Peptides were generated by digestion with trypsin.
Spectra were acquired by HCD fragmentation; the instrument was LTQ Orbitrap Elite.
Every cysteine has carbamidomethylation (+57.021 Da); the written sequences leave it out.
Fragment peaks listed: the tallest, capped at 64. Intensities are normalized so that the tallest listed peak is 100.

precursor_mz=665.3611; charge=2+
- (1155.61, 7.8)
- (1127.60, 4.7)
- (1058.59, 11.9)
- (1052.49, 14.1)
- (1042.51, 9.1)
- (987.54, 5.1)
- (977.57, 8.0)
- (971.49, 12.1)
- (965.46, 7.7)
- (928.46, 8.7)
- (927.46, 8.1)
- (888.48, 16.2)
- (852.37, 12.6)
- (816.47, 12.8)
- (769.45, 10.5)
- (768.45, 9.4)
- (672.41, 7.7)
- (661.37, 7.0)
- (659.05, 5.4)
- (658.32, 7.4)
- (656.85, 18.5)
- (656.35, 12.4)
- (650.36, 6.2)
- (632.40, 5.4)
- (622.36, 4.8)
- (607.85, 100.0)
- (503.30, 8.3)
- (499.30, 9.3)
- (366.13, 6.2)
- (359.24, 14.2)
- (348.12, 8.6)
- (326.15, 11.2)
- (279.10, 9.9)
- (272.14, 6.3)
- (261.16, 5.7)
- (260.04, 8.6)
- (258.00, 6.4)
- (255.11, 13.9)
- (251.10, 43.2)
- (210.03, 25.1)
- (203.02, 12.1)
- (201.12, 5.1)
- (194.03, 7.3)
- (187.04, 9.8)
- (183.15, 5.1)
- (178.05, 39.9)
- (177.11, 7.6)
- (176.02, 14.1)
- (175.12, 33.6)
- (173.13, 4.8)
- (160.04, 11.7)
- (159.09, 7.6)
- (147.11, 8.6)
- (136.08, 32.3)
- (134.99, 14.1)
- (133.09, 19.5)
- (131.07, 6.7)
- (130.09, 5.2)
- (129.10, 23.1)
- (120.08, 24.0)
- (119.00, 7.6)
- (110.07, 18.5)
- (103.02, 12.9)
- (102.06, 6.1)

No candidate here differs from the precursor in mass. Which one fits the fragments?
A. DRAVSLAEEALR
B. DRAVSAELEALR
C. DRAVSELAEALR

The answer is DRAVSELAEALR, option C. Matching the b and y ions to the spectrum gives 10 for A, 10 for B and 12 for C.

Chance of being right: 99%
Peak identities: 102.06 (Imm-E), 175.12 (y1), 255.11 (b2-17), 272.14 (b2), 326.15 (b3-17), 359.24 (y3), 607.85 (y11^2), 656.35 (precursor-18^2), 656.85 (precursor-17^2), 658.32 (b6), 672.41 (y6), 888.48 (y8), 971.49 (b9), 987.54 (y9), 1042.51 (b10), 1058.59 (y10), 1127.60 (a11), 1155.61 (b11)